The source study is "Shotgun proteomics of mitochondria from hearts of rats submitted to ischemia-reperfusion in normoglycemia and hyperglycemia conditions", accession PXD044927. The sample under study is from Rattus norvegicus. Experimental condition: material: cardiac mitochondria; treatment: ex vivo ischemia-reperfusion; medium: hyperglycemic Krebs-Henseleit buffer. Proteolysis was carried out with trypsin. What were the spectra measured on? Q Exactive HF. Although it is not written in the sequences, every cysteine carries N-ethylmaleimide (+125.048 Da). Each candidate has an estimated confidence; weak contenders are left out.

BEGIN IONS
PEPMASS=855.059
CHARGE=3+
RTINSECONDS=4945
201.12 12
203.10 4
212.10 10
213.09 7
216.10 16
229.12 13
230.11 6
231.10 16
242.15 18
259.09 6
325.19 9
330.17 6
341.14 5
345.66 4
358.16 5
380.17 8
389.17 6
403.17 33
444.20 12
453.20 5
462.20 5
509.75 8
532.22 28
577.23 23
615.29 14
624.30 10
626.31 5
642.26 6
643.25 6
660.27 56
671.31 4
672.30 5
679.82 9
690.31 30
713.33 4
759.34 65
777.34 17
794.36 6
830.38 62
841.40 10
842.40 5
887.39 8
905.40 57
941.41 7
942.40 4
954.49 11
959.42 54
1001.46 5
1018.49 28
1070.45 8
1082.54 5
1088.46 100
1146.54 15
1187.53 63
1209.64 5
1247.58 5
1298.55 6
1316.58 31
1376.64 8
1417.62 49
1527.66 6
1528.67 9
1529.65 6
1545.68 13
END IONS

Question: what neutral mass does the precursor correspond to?
2562.155 Da = 3 × (m/z − 1.00728).

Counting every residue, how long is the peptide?
It contains 21 residues.

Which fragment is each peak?
y2 +CR 403.17
y3 +E 532.22
y4 +Q 660.27
y5 +V 759.34
y5++ 380.17
y6 +A 830.38
y7 +E 959.42
y8 +E 1088.46
y9 +V 1187.53
y10 +E 1316.58
y11 +T 1417.62
y12 +Q 1545.68
b4 462.20
b5 +D 577.23
b6 +L 690.31
b6++ 345.66
b7 +S 777.34
b7++ 389.17
b8 +Q 905.40
b8++ 453.20
b9 +L 1018.49
b9++ 509.75
b10 +Q 1146.54
b11++ +T 624.30
b12 +E 1376.64
y4-H2O 642.26
y4-NH3 643.25
y7-H2O 941.41
y7-NH3 942.40
y8-H2O 1070.45
y10-H2O 1298.55
y12-H2O 1527.66
b6-CH4SO 626.31
b6-H2O 672.30
b8-CH4SO 841.40
b8-H2O 887.39
b9-CH4SO 954.49
b9-NH3 1001.46
b10-CH4SO 1082.54
b11-H2O++ 615.29
b12-H2O++ 679.82
b14-NH3++ 794.36
int(LS) 201.12
int(TE-CO) 203.10
int(QT-H2O) 212.10
int(TE-H2O) 213.09
int(SQ) 216.10
int(DL) 229.12
int(QT) 230.11
int(TE) 231.10
int(QL) 242.15
int(EE) 259.09
int(TEV) 330.17
int(EVE) 358.16

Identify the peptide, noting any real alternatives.
1. KM[Oxidation]DADLSQLQTEVEEAVQECR (confidence 0.99)

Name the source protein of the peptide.
Myosin-6 (Myh6, P02563), residues 1730 to 1750 (not unique: other genes encoding it, 3).

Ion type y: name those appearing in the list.
y2, y3, y4, y5, y6, y7, y8, y9, y10, y11 and y12.